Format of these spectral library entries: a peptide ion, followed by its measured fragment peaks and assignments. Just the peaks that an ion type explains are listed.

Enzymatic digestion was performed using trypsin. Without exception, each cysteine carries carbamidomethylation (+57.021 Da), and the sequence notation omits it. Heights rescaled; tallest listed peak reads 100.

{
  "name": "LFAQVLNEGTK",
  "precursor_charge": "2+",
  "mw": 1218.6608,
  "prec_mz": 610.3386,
  "peaks": [[86.096, 93, "immonium L/I"], [87.055, 7, "immonium N"], [101.071, 16, "immonium Q"], [102.055, 8, "immonium E"], [120.081, 100, "immonium F"], [129.102, 12, "y1-H2O+"], [130.086, 7, "y1-NH3+"], [147.113, 14, "y1+"], [191.117, 5, "internal FA-CO"], [200.103, 20, "internal AQ"], [200.139, 4, "internal QV-CO"], [213.160, 2, "internal VL"], [219.112, 6, "internal FA"], [226.081, 1, "internal NE-H2O"], [228.134, 2, "internal QV"], [233.165, 78, "a2+"], [244.092, 2, "internal NE"], [248.161, 2, "y2+"], [261.160, 41, "b2+"], [299.171, 8, "internal AQV"], [305.182, 10, "y3+"], [332.197, 7, "b3+"], [347.171, 6, "internal FAQ"], [357.176, 2, "internal LNE"], [416.212, 2, "y4-H2O+"], [432.258, 1, "a4+"], [434.221, 9, "y4+"], [460.253, 2, "b4+"], [531.237, 2, "y5-NH3+"], [548.267, 17, "y5+"], [661.352, 26, "y6+"], [760.420, 25, "y7+"], [871.452, 5, "y8-NH3+"], [888.479, 6, "y8+"], [942.489, 2, "y9-NH3+"], [959.516, 27, "y9+"]]
}
P(correct): 99%

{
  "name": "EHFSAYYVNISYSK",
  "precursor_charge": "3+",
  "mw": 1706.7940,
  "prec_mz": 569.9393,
  "peaks": [[120.081, 5, "immonium F"], [129.102, 8, "y1-H2O+"], [130.086, 4, "y1-NH3+"], [136.076, 100, "immonium Y"], [147.113, 8, "y1+"], [183.112, 2, "internal IS-H2O"], [200.139, 11, "internal NI-CO"], [201.123, 9, "internal IS"], [214.118, 6, "internal VN"], [216.135, 4, "y2-H2O+"], [223.107, 4, "internal SY-CO"], [228.134, 9, "internal NI"], [234.145, 16, "y2+"], [235.145, 7, "internal YV-CO"], [249.098, 7, "b2-H2O+"], [251.103, 2, "internal SY"], [263.140, 1, "internal YV"], [267.108, 10, "b2+"], [285.134, 3, "internal HF"], [297.155, 8, "internal NIS-H2O"], [315.166, 4, "internal NIS"], [338.137, 2, "internal SYS"], [377.183, 1, "internal YVN"], [379.198, 1, "y3-H2O+"], [396.167, 2, "b3-H2O+"], [397.209, 12, "y3+"], [414.178, 9, "b3+"], [466.236, 4, "y4-H2O+"], [483.201, 4, "b4-H2O+"], [484.241, 29, "y4+"], [501.208, 3, "b4+"], [544.252, 2, "a5+"], [554.234, 16, "b5-H2O+"], [572.245, 14, "b5+"], [597.324, 13, "y5+"], [694.343, 9, "y6-NH3+"], [707.318, 8, "a6+"], [711.366, 32, "y6+"], [717.297, 6, "b6-H2O+"], [735.309, 30, "b6+"], [793.416, 2, "y7-NH3+"], [810.436, 12, "y7+"], [870.376, 5, "a7+"], [880.368, 3, "b7-H2O+"], [898.374, 14, "b7+"], [973.505, 3, "y8+"]]
}
P(correct): 99%